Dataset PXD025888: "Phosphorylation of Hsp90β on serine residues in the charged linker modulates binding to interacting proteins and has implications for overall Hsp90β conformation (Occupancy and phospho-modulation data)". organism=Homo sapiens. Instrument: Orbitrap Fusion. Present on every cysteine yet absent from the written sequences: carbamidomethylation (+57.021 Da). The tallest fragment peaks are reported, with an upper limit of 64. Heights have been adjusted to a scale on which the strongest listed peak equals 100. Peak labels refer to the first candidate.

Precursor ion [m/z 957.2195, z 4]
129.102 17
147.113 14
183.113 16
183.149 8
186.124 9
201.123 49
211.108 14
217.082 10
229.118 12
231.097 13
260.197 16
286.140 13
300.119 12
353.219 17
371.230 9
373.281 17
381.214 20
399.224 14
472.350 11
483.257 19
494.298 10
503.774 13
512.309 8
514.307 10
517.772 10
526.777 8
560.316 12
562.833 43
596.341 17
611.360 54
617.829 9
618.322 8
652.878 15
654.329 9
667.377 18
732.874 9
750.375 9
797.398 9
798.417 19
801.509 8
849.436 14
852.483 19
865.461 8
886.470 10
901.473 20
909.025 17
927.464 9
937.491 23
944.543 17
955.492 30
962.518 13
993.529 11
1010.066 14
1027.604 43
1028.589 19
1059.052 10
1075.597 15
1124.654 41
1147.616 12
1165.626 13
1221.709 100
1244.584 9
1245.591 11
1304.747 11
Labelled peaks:
m/z 129.102: y1-H2O
m/z 147.113: y1
m/z 186.124: internal GK
m/z 201.123: a2
m/z 211.108: b2-H2O
m/z 217.082: internal SE
m/z 229.118: b2
m/z 231.097: internal ET
m/z 260.197: y2
m/z 286.140: b3
m/z 371.230: a4
m/z 373.281: y3
m/z 381.214: b4-H2O
m/z 399.224: b4
m/z 472.350: y4
m/z 494.298: b5-H2O
m/z 512.309: b5
m/z 514.307: y9++
m/z 526.777: b10-H3PO4++
m/z 562.833: y10++
m/z 611.360: y11++
m/z 652.878: y12-H3PO4++
m/z 801.509: y7
m/z 852.483: y16-H3PO4++
m/z 886.470: b8
m/z 901.473: y16++
m/z 909.025: y17-H3PO4++
m/z 944.543: y18-H3PO4++
m/z 955.492: b9-H3PO4
m/z 993.529: y18++
m/z 1010.066: y19-H3PO4++
m/z 1027.604: y9
m/z 1059.052: y19++
m/z 1124.654: y10
m/z 1165.626: b11-H3PO4
m/z 1221.709: y11
m/z 1245.591: b11-H2O
m/z 1304.747: y12-H3PO4
ID: EVGLLKDMS[Phospho]PLSETEMALGKDVT[Phospho]PPPETEVVLIK
Match confidence: 0.98
Next best: none close
Molecular formula: C162H275N37O60P2S2 | Intensity explained: 69% | Bonds covered: 16 of 33 | From protein: Microtubule-associated protein 4 (MAP4, P27816) | Protein positions: 499-532 | Species: Homo sapiens | Stretches of unproven order: E1-V2, K6-M8, S9-E15, A17-L18, G19-T23, P26-E27, T28-V30